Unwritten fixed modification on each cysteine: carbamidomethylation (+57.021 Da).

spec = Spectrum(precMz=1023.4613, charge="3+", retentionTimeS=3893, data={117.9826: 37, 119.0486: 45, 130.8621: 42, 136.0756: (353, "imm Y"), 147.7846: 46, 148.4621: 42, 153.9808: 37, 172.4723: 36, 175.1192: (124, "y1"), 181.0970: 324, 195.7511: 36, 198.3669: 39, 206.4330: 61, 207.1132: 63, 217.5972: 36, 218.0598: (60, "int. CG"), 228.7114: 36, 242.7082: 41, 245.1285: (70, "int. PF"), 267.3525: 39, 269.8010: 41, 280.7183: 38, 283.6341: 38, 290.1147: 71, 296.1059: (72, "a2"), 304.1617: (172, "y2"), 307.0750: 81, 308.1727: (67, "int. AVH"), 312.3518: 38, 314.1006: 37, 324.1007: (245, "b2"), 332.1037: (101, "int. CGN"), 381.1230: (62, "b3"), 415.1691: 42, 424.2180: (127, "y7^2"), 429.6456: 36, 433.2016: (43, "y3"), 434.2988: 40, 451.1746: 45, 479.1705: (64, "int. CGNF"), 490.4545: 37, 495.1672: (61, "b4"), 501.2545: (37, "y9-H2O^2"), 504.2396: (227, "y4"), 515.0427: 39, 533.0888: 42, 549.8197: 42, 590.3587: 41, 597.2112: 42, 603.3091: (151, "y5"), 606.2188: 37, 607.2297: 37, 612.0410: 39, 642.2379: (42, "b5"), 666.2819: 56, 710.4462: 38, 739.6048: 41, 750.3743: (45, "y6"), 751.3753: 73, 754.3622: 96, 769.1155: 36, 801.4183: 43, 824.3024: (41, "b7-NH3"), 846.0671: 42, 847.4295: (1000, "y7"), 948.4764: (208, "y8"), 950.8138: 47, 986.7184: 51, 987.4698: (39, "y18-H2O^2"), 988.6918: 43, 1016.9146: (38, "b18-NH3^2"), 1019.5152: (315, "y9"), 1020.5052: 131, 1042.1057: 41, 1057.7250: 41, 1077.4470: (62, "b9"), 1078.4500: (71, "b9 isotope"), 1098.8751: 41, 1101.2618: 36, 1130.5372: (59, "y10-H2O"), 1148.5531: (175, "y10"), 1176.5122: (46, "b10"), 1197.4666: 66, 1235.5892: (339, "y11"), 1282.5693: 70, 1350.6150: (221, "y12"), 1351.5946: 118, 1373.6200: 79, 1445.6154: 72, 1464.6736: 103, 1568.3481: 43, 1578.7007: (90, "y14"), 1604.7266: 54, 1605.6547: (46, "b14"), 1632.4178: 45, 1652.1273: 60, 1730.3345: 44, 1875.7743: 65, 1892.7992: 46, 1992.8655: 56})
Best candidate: YCGNFQAVHVQGEDLDSEATPFVAEER
Conf.: confident, 99%
Modifications: only the fixed ones | Calculated mass: 3067.3618 Da | Explained intensity: 58% | Bond coverage: 20 of 26 | Species: Homo sapiens | Measured neutral mass: 3067.362 Da

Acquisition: Species sampled: Homo sapiens. Proteolysis: trypsin. The fragmentation method was HCD.